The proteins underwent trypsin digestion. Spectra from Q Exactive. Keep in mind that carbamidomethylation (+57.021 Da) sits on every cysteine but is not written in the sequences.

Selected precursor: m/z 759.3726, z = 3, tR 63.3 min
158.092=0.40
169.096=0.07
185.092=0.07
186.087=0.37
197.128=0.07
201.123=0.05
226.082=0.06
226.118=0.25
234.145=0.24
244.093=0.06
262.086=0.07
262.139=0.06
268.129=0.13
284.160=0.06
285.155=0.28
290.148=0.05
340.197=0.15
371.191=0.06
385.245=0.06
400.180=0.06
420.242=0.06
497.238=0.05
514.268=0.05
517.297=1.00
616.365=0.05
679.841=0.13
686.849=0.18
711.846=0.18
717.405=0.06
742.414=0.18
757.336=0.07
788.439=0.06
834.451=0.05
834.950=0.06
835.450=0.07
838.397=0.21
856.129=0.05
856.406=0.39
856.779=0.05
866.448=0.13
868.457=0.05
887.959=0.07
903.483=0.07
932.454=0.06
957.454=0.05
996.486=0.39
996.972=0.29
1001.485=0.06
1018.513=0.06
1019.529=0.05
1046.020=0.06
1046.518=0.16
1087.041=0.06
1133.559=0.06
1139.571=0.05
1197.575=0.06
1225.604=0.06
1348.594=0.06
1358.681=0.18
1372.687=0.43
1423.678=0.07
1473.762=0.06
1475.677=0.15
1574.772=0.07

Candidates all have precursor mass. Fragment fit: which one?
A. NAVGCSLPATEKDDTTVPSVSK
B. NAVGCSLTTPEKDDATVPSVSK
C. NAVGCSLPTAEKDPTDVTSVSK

B

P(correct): 99%
Peak annotations: {"158.092": "a2", "185.092": "int(PS)", "186.087": "b2", "197.128": "int(VP)", "201.123": "int(SL)", "234.145": "y2", "268.129": "b3-NH3", "284.160": "int(VPS)", "285.155": "b3", "371.191": "int(PSVS)", "420.242": "y4", "517.297": "y5", "616.365": "y6", "686.849": "y13^2", "717.405": "y7", "788.439": "y8", "835.450": "y16-H2O^2", "887.959": "y17^2", "903.483": "y9", "996.486": "y19^2", "1001.485": "b10", "1018.513": "y10", "1046.020": "y20^2", "1372.687": "y13", "1473.762": "y14", "1574.772": "y15"}